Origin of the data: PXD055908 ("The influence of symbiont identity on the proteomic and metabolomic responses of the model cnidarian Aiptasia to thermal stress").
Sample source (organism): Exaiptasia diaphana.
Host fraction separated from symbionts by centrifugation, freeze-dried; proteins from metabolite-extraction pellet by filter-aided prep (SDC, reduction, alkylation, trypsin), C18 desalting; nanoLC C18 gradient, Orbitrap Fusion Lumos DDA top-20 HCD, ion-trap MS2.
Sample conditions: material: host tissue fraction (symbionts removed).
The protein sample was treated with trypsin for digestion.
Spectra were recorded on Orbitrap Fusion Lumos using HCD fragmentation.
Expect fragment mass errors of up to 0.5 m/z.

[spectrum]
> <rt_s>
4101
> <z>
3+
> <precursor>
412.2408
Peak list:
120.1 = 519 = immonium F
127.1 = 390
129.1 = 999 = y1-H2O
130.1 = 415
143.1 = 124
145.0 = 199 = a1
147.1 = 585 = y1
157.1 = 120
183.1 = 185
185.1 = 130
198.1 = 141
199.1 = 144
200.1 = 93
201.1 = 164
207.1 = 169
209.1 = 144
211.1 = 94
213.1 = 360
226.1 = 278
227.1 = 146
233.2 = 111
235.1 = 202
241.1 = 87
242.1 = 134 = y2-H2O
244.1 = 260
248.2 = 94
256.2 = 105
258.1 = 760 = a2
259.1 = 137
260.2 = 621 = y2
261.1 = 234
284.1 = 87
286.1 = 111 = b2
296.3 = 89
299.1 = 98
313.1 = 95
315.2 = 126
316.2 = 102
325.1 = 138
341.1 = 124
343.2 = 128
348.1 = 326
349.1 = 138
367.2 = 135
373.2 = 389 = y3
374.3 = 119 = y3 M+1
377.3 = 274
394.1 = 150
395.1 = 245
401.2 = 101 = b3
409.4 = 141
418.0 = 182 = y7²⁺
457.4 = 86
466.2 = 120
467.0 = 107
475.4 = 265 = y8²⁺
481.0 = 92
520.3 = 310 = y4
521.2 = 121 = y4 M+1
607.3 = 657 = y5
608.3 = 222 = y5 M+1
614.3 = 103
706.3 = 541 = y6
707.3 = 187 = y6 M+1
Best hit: [+57.0215]-DLDKVSFLLK, weak; or D[+57.0215]LDKVSFLLK, very weak
The peaks do not settle the modification site.